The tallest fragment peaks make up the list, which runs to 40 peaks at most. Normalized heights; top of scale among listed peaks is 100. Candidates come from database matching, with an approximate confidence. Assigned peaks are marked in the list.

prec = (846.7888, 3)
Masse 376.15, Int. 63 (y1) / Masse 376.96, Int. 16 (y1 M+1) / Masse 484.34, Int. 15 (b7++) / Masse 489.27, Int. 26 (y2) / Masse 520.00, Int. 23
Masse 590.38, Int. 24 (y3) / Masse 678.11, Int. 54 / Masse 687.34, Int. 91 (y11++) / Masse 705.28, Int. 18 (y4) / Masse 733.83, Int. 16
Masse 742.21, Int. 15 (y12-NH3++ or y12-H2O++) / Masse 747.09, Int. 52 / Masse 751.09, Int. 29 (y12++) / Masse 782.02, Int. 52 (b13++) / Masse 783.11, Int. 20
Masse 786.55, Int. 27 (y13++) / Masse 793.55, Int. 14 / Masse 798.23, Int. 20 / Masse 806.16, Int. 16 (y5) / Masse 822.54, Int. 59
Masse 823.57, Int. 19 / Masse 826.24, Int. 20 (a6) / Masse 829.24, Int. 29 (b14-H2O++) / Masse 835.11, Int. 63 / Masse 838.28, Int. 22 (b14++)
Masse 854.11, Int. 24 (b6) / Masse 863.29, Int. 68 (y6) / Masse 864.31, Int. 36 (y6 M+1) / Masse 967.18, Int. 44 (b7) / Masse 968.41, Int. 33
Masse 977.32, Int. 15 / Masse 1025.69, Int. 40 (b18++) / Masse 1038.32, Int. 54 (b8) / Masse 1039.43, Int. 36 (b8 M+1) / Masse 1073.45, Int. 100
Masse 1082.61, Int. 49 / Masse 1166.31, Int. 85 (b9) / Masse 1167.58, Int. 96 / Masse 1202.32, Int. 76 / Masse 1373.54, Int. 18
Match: [TMT6plex]-SVS[Phospho]EAALAQPEGLLGTDTLK[TMT6plex] [0.80]; or [TMT6plex]-S[Phospho]VSEAALAQPEGLLGTDTLK[TMT6plex] [0.20]
Same sequence; the site is what is uncertain.
Source protein: Hormone-sensitive lipase (Lipe, P54310)
Organism: Mus musculus
Precursor neutral mass: 2537.345 Da

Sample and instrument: The sample comes from Mus musculus. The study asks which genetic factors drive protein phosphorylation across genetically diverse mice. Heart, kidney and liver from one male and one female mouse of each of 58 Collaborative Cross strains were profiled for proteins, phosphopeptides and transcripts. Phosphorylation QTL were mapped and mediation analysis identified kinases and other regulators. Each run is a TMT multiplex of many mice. The protein sample was treated with trypsin for digestion. Spectra were acquired by CID fragmentation. Fragment masses are of low resolution, good to about 0.5 m/z.